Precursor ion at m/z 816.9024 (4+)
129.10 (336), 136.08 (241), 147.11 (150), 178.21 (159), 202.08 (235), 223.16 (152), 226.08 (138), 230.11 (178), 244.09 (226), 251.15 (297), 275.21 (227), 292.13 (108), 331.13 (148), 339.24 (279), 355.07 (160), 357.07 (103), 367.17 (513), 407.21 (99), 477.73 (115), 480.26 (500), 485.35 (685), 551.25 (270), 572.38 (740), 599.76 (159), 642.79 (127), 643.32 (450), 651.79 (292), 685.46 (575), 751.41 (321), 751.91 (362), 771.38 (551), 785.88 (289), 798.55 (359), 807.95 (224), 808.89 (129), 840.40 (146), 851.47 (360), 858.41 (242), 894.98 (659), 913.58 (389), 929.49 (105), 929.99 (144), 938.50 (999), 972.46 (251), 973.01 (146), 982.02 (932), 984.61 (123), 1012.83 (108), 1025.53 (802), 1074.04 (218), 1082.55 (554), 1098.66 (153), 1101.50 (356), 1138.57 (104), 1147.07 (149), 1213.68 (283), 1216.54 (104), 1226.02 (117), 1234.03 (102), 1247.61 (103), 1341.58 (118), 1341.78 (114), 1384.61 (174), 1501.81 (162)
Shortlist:
- TQHLYQSNENSSSSSIC[+57.0215]KDNADLLSPLKK: 0.99
Elemental formula: C136H222N40O51S | Monoisotopic mass: 3263.5728 Da | Matched intensity: 91% | Backbone bonds with an ion: 26 of 28 | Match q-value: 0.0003 | Measured neutral mass: 3263.580 Da | Residues the ladder does not order: T1-Q2, P26-L27
Fragment matches:
129.10 → y1-H2O
136.08 → imm. Y
147.11 → y1
202.08 → int. SN
223.16 → int. HL-CO
226.08 → int. NE-H2O
230.11 → b2
244.09 → int. NE
251.15 → int. HL
275.21 → y2
292.13 → int. YQ
331.13 → int. SNE
339.24 → int. PLK
367.17 → b3
477.73 → b8-H2O(2+)
480.26 → b4
485.35 → y4
551.25 → b9(2+)
572.38 → y5
599.76 → b10-NH3(2+)
642.79 → b11-H2O(2+)
643.32 → b5
651.79 → b11(2+)
685.46 → y6
751.41 → y13(2+)
751.91 → y13(2+) isotope
771.38 → b6
798.55 → y7
807.95 → y14(2+)
840.40 → b7-H2O
851.47 → y15(2+)
858.41 → b7
894.98 → y16(2+)
913.58 → y8
929.49 → y17-H2O(2+)
929.99 → y17-NH3(2+)
938.50 → y17(2+)
972.46 → b8
973.01 → y18-H2O(2+)
982.02 → y18(2+)
984.61 → y9
1025.53 → y19(2+)
1074.04 → y20-NH3(2+)
1082.55 → y20(2+)
1098.66 → y10
1101.50 → b9
1138.57 → y21-NH3(2+)
1147.07 → y21(2+)
1213.68 → y11
1234.03 → b22(2+)
1247.61 → y23(2+)
1341.78 → y12
1501.81 → y13

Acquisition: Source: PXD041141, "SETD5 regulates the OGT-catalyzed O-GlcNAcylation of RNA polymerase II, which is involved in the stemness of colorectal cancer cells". Sample: Homo sapiens. The study asks how SETD5 drives stemness of colorectal cancer cells and whether it mediates OGT-catalyzed O-GlcNAcylation of RNA polymerase II. For mass spectrometry, Flag-tagged SETD5 was expressed in HEK293T cells together with OGT under OGA inhibitor (Thiamet-G) treatment, immunoprecipitated, and gel-digested to map its O-GlcNAcylation sites. Experimental condition: material: cells; genotype: overexpression of Flag-tagged SETD5 and OGT; treatment: Thiamet-G (OGA inhibitor); extract: anti-FLAG immunoprecipitation, SETD5 gel band in-gel tryptic digest. The protease used was trypsin. The fragmentation method was HCD, and the measurements were made on Orbitrap Fusion Lumos.